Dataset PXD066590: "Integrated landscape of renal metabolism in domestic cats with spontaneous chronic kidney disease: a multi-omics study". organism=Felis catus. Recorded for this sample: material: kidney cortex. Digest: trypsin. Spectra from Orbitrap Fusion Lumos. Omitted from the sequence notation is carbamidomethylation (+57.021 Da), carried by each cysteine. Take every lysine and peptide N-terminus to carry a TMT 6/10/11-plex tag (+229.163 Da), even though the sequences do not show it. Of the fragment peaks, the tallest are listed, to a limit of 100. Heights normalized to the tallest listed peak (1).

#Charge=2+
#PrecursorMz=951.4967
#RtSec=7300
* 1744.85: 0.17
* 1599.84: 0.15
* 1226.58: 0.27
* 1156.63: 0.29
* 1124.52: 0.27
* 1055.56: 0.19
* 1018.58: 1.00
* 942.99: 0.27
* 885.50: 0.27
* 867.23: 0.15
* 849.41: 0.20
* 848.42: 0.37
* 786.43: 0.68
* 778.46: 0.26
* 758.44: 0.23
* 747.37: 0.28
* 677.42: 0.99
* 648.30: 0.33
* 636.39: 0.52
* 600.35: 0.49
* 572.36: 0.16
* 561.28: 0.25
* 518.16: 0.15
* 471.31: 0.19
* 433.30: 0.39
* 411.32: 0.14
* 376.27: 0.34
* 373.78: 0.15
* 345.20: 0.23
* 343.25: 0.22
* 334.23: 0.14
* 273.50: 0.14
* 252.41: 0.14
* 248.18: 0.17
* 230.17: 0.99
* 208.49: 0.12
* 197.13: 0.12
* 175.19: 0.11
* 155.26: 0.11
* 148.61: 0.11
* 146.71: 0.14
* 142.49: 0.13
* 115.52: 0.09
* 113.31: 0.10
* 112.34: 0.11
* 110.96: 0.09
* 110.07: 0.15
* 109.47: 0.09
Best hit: DSESVTFETPFGK (prob. 99%)
Calculated monoisotopic mass: 1900.9824 Da
Error: -1.9 ppm
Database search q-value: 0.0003
Taxon: Felis catus
Measured neutral mass: 1900.979 Da
Order taken from the database: S2-E3, F7-E8, P10-F11
Ion assignments: 376.27 [y1], 433.30 [y2], 677.42 [y4], 778.46 [y5], 345.20 [b1], 561.28 [b3], 648.30 [b4], 747.37 [b5], 848.42 [b6], 1124.52 [b8], 942.99 [prec-NH3^2], 230.17 [cleaved tag]
Probably co-isolated: IQEWVPPSTPYK/2 at m/z 952.04, with 471.31 [b2], 600.35 [b3], 636.39 [y3], 786.43 [b4], 885.50 [b5], 1018.58 [y7]